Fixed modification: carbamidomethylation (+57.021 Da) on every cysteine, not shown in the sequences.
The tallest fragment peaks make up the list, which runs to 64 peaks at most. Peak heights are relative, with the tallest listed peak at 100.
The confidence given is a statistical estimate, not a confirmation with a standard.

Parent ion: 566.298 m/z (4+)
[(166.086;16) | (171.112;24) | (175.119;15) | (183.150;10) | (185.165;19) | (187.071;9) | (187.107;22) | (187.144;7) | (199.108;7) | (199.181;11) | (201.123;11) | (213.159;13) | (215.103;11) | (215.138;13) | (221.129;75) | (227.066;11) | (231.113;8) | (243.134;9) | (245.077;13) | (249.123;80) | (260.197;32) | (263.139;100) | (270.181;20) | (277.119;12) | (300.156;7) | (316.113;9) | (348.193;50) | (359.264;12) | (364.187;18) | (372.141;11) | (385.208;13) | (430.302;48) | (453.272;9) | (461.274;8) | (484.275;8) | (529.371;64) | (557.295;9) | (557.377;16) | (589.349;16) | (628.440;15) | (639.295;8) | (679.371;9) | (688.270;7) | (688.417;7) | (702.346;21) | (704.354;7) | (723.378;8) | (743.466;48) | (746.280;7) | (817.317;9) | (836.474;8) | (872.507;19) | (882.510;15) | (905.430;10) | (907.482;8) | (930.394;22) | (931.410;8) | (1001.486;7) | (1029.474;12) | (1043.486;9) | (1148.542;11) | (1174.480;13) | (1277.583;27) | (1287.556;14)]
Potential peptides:
* TFVLADEKEDELEDVVAVLK (confidence 99%)
Mods: none; Theoretical neutral mass: 2261.1679 Da; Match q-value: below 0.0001; Protein match: Myo-inositol-1-phosphate synthase GAPDH-like domain-containing protein (aq_1763, O67641); Position in protein: 109-128; Taxon: Aquifex aeolicus; Order not fixed by the main ion series: T1-F2, A5-D10, L19-K20
Ions assigned: 260.197 y(2), 359.264 y(3), 430.302 y(4), 529.371 y(5), 628.440 y(6), 743.466 y(7), 872.507 y(8), 249.123 b(2), 348.193 b(3), 461.274 b(4), 1148.542 b(10), 1277.583 b(11), 639.295 b(11)^2, 231.113 b(2)-H2O, 221.129 a(2), 171.112 int(VA), 185.165 int(VL-CO), 187.071 int(AD), 187.107 int(DV-CO), 213.159 int(VL), 215.103 int(DV), 215.138 int(EL-CO), 227.066 int(DE-H2O), 243.134 int(EL), 245.077 int(DE), 270.181 int(VVA), 300.156 int(LAD), 316.113 int(ADE), 385.208 int(DVVA)

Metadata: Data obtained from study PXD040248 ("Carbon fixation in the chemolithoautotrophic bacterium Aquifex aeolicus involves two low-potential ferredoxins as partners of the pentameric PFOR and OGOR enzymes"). The sample analysed here came from Aquifex aeolicus. Experimental condition: strain: VF5; material: cells; medium: SME mineral medium with thiosulfate under H2/CO2; time: late exponential phase; extract: total protein extract (5% SDS), S-Trap digestion. Protease: trypsin. The instrument was Q Exactive, and the fragmentation method was HCD.